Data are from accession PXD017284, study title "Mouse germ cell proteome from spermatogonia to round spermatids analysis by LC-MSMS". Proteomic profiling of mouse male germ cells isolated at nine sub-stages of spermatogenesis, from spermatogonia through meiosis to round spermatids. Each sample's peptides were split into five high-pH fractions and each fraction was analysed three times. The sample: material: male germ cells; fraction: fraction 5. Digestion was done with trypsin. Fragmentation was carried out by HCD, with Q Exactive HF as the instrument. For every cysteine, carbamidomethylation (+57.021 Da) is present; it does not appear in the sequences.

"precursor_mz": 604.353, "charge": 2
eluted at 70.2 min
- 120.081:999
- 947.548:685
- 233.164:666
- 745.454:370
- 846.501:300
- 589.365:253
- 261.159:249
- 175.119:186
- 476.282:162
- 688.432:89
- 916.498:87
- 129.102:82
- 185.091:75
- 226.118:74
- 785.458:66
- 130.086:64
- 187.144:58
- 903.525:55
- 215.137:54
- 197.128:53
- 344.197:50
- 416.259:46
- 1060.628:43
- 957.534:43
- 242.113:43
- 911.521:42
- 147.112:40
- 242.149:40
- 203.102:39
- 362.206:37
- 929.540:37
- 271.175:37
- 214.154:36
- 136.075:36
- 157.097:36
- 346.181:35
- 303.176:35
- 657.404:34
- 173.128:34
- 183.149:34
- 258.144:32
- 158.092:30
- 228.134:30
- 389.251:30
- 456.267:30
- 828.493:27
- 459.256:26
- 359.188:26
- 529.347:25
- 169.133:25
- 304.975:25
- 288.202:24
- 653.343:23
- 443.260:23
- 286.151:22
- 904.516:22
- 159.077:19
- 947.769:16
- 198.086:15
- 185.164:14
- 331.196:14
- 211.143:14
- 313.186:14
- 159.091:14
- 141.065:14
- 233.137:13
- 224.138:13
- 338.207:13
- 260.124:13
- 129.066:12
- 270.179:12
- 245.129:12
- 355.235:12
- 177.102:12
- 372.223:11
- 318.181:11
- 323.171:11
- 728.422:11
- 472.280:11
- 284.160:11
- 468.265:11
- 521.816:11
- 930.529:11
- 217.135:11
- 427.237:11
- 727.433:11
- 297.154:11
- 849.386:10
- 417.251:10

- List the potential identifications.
  FLTTGVLSTLR
Assignment confidence: confident, 99%
Could also be: none

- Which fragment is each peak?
  - y1, 175.119
- y2, 288.202
- y3, 389.251
- y4, 476.282
- y5, 589.365
- y6, 688.432
- y7, 745.454
- y8, 846.501
- y9, 947.548
- y10, 1060.628
- b2, 261.159
- b3, 362.206
- y1-NH3, 158.092
- y2-NH3, 271.175
- y3-NH3, 372.223
- y4-NH3, 459.256
- y7-NH3, 728.422
- y8-H2O, 828.493
- y9-H2O, 929.540
- y9-NH3, 930.529
- y10-H2O++, 521.816
- b3-H2O, 344.197
- a2, 233.164
- int. GV-CO, 129.102
- int. TG-H2O, 141.065
- int. GV, 157.097
- int. TG, 159.077
- int. TT-H2O, 185.091
- int. LT-CO, 187.144
- int. LT-H2O, 197.128
- int. TT, 203.102
- int. LT, 215.137
- int. TTG-H2O, 242.113
- int. TGV, 258.144
- int. TTG, 260.124
- int. GVL, 270.179
- Imm-F, 120.081

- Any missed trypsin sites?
  The peptide contains none.

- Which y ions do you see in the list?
  y1, y2, y3, y4, y5, y6, y7, y8, y9 and y10.